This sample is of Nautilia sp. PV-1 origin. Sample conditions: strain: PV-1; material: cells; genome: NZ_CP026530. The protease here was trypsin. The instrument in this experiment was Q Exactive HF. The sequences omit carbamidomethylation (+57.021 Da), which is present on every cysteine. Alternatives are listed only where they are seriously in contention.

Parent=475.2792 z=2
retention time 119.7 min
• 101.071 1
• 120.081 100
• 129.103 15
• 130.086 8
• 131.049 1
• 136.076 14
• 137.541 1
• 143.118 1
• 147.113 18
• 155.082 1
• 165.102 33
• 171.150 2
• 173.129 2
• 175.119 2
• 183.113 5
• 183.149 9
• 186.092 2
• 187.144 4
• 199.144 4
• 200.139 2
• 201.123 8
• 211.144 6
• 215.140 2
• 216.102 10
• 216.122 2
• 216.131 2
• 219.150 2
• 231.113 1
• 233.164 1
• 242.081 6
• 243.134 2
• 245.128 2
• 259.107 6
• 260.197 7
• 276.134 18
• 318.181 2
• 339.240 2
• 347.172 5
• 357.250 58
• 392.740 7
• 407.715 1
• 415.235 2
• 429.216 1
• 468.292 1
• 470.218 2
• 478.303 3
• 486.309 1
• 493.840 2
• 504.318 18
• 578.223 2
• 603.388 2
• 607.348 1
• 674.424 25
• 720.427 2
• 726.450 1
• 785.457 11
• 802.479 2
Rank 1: FQAVFPLK
Est. probability: 99%
Mods: none
Error: +0.6 ppm
Bond coverage: 7 of 7
Observed mass: 948.544 Da
Explained peaks: 120.081: imm. F | 357.250: y3 | 674.424: y6 | 276.134: b2 | 504.318: y4 | 147.113: y1 | 129.103: y1-H2O | 785.457: y7-NH3 | 183.149: int PL-CO | 130.086: y1-NH3 | 260.197: y2 | 211.144: int PL | 259.107: b2-NH3 | 347.172: b3 | 603.388: y5 | 802.479: y7 | 245.128: int FP | 415.235: int AVFP | 318.181: int AVF | 339.240: y3-H2O | 486.309: y4-H2O | 429.216: b4-NH3 | 101.071: imm. Q